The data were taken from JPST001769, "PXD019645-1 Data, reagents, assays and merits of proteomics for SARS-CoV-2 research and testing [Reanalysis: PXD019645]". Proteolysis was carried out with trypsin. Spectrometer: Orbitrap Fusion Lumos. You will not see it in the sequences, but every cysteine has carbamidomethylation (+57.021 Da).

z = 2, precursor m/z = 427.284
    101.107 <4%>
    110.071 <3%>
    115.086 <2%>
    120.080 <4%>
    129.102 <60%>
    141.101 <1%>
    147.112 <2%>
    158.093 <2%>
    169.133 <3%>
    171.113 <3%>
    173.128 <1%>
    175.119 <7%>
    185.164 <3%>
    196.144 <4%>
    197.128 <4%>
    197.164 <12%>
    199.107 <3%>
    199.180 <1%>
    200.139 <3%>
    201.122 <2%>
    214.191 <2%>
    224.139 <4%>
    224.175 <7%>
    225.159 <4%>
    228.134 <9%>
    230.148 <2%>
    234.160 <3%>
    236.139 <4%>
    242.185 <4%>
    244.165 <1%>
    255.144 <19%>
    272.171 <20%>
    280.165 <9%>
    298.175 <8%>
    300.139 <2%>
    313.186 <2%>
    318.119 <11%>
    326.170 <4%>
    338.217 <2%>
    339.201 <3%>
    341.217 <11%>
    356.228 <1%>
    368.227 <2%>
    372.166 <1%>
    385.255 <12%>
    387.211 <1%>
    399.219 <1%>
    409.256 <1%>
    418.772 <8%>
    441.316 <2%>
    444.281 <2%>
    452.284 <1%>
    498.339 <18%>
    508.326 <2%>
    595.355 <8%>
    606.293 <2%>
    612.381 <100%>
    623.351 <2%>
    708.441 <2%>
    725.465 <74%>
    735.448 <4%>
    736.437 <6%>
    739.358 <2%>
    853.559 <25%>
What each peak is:
| m/z | ion |
|---|---|
| 101.107 | a_1 |
| 158.093 | y_1-NH3 |
| 175.119 | y_1 |
| 200.139 | internal LN-CO |
| 214.191 | a_2 |
| 224.175 | b_2-H2O |
| 225.159 | b_2-NH3 |
| 228.134 | internal LN |
| 242.185 | b_2 |
| 255.144 | y_2-NH3 |
| 272.171 | y_2 |
| 338.217 | b_3-H2O |
| 339.201 | b_3-NH3 |
| 341.217 | internal LNL |
| 356.228 | b_3 |
| 368.227 | y_3-NH3 |
| 385.255 | y_3 |
| 418.772 | prec-NH3²⁺ |
| 452.284 | b_4-NH3 |
| 498.339 | y_4 |
| 595.355 | y_5-NH3 |
| 612.381 | y_5 |
| 708.441 | y_6-NH3 |
| 725.465 | y_6 |
| 853.559 | prec |
Interpretation: KLNLIPR (0.99)
Matched intensity: 65%
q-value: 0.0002